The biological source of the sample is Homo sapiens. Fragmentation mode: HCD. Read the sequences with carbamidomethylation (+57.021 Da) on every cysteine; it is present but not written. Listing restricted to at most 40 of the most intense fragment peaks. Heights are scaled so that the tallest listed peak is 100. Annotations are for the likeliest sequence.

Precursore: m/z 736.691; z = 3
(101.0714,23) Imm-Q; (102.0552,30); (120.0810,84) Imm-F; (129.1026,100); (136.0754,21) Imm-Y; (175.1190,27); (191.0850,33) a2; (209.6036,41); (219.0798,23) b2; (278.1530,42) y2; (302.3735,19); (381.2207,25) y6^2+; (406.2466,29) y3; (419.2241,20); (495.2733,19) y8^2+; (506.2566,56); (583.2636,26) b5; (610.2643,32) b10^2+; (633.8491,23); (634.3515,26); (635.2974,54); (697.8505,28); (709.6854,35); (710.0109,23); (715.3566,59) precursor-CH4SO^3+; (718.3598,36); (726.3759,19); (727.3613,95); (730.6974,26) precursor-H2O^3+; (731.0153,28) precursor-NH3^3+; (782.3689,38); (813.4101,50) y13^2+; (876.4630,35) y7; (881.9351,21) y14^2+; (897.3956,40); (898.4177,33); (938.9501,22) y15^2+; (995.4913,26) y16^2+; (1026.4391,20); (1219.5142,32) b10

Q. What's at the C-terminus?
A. Residue: methionine (M).

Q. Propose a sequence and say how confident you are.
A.
1. M[Oxidation]ALNHPYFNDLDNQIKKM (confidence 99%)

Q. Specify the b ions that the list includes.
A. b2, b5 and b10.

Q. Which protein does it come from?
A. Cyclin-dependent kinase 1 (CDK1, P06493), residues 280 to 297.